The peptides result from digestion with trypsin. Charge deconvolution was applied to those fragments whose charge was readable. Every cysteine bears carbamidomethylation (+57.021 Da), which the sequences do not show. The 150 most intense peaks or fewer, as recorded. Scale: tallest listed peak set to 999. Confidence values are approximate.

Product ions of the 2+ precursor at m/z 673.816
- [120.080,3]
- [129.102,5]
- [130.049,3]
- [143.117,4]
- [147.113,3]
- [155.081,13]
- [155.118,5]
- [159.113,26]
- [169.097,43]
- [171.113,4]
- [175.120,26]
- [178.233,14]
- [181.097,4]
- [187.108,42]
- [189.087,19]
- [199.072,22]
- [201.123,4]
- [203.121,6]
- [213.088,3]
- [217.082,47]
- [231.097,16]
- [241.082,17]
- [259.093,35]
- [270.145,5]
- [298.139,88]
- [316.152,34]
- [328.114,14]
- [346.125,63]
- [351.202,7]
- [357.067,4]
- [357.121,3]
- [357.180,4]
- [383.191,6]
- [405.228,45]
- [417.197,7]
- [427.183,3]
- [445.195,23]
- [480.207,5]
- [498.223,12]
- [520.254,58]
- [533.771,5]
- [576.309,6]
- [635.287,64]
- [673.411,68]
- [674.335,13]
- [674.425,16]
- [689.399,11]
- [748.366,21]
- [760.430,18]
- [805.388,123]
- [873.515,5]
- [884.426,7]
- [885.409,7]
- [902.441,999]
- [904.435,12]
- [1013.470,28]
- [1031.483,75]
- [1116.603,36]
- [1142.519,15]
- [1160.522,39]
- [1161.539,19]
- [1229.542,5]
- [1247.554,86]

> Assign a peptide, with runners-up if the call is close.
VSEEPGLDDMVR, 0.99

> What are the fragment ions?
143.117 -> int. GL-CO | 155.081 -> int. PG | 159.113 -> a2 | 169.097 -> b2-H2O | 171.113 -> int. GL | 175.120 -> y1 | 187.108 -> b2 | 189.087 -> int. SE-CO | 199.072 -> int. SE-H2O | 217.082 -> int. SE | 231.097 -> int. EE-CO | 241.082 -> int. EE-H2O | 259.093 -> int. EE | 298.139 -> b3-H2O | 316.152 -> b3 | 328.114 -> int. SEE-H2O | 346.125 -> int. SEE | 383.191 -> int. PGLD | 405.228 -> y3 | 417.197 -> a4 | 427.183 -> b4-H2O | 445.195 -> b4 | 498.223 -> int. PGLDD | 520.254 -> y4 | 635.287 -> y5 | 748.366 -> y6 | 805.388 -> y7 | 884.426 -> y8-H2O | 885.409 -> y8-NH3 | 902.441 -> y8 | 1013.470 -> y9-H2O | 1031.483 -> y9 | 1142.519 -> y10-H2O | 1160.522 -> y10 | 1229.542 -> y11-H2O | 1247.554 -> y11